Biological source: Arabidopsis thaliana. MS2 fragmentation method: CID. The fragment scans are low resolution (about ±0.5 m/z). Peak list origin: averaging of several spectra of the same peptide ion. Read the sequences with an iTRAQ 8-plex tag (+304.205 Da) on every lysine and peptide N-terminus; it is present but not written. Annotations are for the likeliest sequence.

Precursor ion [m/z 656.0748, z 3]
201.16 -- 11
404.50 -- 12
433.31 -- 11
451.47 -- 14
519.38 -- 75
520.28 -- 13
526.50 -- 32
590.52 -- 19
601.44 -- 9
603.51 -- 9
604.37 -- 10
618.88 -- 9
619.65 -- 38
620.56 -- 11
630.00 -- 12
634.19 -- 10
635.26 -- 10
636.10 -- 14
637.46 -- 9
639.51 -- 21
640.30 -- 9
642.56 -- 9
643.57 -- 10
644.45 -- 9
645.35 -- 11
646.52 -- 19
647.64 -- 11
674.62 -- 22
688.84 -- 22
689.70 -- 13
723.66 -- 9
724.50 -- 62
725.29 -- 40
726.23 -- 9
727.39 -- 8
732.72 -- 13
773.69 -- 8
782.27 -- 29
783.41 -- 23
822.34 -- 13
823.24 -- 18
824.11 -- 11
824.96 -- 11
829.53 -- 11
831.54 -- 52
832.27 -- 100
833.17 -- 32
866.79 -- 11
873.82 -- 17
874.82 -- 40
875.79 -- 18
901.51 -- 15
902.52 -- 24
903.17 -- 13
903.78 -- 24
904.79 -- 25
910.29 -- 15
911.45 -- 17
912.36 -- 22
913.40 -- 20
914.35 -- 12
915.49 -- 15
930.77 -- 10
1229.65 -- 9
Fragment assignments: 451.47 [y(1) +K], 619.65 [y(3) +PA], 526.50 [y(4)(2+) +K], 724.50 [y(8)(2+)], 782.27 [y(9)(2+) +D], 404.50 [b(1) +V], 519.38 [b(2) +D], 590.52 [b(3) +A], 915.49 [b(6) +PVE], 674.62 [b(7)(2+) +K], 601.44 [y(3)-H2O], 520.28 [b(2) iso1], 620.56 [y(3) iso1]
Rank 1: VDAPVEKPAK
Confidence in the match: almost certain
Calculated mass: 1965.2027 Da
Backbone bonds with an ion: 6 of 9
Protein: Large ribosomal subunit protein eL6z (RPL6A, Q9FZ76)
Position in protein: 54-63